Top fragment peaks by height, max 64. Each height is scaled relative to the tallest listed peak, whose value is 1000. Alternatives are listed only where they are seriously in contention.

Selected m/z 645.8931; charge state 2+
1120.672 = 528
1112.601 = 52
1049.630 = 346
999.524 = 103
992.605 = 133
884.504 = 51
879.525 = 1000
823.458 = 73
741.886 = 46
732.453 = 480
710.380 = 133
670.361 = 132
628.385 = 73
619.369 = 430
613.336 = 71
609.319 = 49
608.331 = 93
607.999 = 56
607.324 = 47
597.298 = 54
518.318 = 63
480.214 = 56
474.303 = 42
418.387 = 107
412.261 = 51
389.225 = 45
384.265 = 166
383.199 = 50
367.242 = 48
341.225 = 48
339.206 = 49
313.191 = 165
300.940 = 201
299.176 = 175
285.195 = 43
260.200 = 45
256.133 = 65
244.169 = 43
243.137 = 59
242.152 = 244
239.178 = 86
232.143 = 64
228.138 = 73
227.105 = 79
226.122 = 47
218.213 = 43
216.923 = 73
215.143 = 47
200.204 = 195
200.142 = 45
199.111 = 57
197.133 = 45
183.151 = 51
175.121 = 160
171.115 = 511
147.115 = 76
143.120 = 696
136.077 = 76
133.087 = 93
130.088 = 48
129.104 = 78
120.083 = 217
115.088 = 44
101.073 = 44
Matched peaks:
m/z 175.121: y1+
m/z 518.318: y4+
m/z 619.369: y5+
m/z 732.453: y6+
m/z 879.525: y7+
m/z 992.605: y8+
m/z 1049.630: y9+
m/z 1120.672: y10+
m/z 171.115: b2+
m/z 242.152: b3+
m/z 299.176: b4+
m/z 412.261: b5+
m/z 143.120: a2+
m/z 384.265: a5+
m/z 197.133: LT-H2O internal
m/z 215.143: LT internal
m/z 228.138: VAG internal
m/z 341.225: VAGL internal
m/z 389.225: AGLF internal
m/z 120.083: F immonium
Assignment: AVAGLFLTMIVR
Estimated probability: 0.99
Explained intensity: 63%
Cleavages seen: 8 of 11
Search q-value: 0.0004
Specificity: one end was not made by the enzyme
Stretches of unproven order: A1-V2, M9-V11

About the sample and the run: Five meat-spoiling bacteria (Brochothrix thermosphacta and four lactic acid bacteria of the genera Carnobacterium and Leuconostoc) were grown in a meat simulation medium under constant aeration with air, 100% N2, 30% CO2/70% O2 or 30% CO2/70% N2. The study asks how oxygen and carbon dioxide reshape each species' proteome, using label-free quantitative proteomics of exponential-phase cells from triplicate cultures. Recorded for this sample: material: bacterial cells; medium: meat simulation medium; time: exponential growth phase. The proteins had been digested by trypsin. The spectra come from Q Exactive HF-X, and fragmentation was by HCD.